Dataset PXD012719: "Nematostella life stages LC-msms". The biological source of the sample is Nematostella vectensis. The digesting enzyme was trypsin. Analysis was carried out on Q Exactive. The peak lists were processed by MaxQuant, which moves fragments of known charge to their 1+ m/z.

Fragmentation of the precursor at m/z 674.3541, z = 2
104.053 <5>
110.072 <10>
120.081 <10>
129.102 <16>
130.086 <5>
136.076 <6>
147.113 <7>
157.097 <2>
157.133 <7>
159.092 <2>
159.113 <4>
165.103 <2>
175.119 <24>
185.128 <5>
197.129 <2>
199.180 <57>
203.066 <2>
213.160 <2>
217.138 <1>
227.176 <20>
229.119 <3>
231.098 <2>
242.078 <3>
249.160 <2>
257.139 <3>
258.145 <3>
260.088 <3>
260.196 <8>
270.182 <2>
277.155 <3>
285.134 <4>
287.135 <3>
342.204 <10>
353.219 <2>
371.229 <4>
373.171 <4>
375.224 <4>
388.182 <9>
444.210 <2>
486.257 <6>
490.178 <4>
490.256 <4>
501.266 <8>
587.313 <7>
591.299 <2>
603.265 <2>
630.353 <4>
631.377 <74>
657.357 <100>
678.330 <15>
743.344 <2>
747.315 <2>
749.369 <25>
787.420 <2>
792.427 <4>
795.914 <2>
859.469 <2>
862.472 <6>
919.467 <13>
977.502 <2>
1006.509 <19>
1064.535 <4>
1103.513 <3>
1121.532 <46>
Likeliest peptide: LLDSGLASTDDIK
How sure: high
Next best: none in contention
Monoisotopic mass: 1346.6929 Da | Error: +0.5 ppm | Backbone bonds with an ion: 11 of 12 | Protein: Pyruvate dehydrogenase E1 component subunit alpha (NEMVEDRAFT_v1g233533, A7SRY1) | Position in protein: 327-339 | Protein's organism: Nematostella vectensis | Precursor neutral mass: 1346.694 Da | Order not shown by the fragments: none
Annotated peaks:
104.053 <5> = unknown
110.072 <10> = unknown
120.081 <10> = unknown
129.102 <16> = y1-18
130.086 <5> = y1-17
136.076 <6> = unknown
147.113 <7> = y1
157.097 <2> = unknown
157.133 <7> = unknown
159.092 <2> = unknown
159.113 <4> = unknown
165.103 <2> = unknown
175.119 <24> = unknown
185.128 <5> = unknown
197.129 <2> = unknown
199.180 <57> = a2
203.066 <2> = unknown
213.160 <2> = unknown
217.138 <1> = unknown
227.176 <20> = b2
229.119 <3> = unknown
231.098 <2> = unknown
242.078 <3> = int DSG-18
249.160 <2> = unknown
257.139 <3> = unknown
258.145 <3> = int SGL
260.088 <3> = int DSG
260.196 <8> = y2
270.182 <2> = unknown
277.155 <3> = unknown
285.134 <4> = unknown
287.135 <3> = unknown
342.204 <10> = b3
353.219 <2> = unknown
371.229 <4> = unknown
373.171 <4> = int LDSG
375.224 <4> = y3
388.182 <9> = unknown
444.210 <2> = unknown
486.257 <6> = b5
490.178 <4> = unknown
490.256 <4> = y4
501.266 <8> = unknown
587.313 <7> = unknown
591.299 <2> = y5
603.265 <2> = unknown
630.353 <4> = unknown
631.377 <74> = unknown
657.357 <100> = unknown
678.330 <15> = y6
743.344 <2> = unknown
747.315 <2> = unknown
749.369 <25> = y7
787.420 <2> = unknown
792.427 <4> = unknown
795.914 <2> = unknown
859.469 <2> = unknown
862.472 <6> = unknown
919.467 <13> = y9
977.502 <2> = unknown
1006.509 <19> = y10
1064.535 <4> = unknown
1103.513 <3> = y11-18
1121.532 <46> = y11